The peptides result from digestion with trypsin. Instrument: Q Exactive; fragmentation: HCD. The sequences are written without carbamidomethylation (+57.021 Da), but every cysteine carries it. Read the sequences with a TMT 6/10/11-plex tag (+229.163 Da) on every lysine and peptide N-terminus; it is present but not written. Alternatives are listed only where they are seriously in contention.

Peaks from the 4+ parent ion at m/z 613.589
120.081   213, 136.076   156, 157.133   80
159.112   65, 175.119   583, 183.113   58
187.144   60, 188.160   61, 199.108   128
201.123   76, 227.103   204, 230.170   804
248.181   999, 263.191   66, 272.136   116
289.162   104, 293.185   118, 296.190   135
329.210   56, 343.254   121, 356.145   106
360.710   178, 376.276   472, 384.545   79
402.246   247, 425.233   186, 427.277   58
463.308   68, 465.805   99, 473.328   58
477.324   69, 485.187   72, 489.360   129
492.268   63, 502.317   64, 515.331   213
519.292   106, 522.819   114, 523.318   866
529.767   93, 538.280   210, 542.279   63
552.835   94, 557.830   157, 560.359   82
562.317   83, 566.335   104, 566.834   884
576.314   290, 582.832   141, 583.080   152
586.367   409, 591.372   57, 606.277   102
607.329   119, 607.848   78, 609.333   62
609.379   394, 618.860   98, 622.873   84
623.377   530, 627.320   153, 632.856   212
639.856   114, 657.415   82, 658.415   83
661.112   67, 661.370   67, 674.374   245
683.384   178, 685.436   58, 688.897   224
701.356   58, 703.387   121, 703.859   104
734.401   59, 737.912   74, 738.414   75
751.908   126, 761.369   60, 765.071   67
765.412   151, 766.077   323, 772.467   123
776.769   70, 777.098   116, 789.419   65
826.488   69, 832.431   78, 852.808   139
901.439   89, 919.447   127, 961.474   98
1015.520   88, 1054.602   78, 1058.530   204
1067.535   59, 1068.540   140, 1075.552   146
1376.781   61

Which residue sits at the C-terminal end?
R = arginine.

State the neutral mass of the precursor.
In daltons, 2450.327, from (m/z − 1.00728) × 4.

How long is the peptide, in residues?
Residues: 16.

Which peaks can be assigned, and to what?
- 175.119: y1
- 591.372: y4
- 296.190: y4++
- 360.710: y5++
- 425.233: y6++
- 1075.552: y8
- 538.280: y8++
- 703.859: y11++
- 761.369: y12++
- 343.254: b1
- 465.805: b4++
- 523.318: b5++
- 566.834: b6++
- 623.377: b7++
- 1376.781: b8
- 688.897: b8++
- 427.277: y3-NH3
- 703.387: y5-NH3
- 832.431: y6-NH3
- 961.474: y7-NH3
- 1058.530: y8-NH3
- 529.767: y8-NH3++
- 557.830: b6-H2O++
- 609.333: prec-NH3++++
- 356.145: PEE internal
- 485.187: PEEE internal
- 120.081: imm. F
- 230.170: whole tag

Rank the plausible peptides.
LKTEDSLMPEEEFLRR (prob. 99%)

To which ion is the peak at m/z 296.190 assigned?
Assignment for m/z 296.190: y4++, i.e. the last 4 residues (FLRR), charge 2+.

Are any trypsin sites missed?
Missed cleavage count: 2; located after K2 and R15.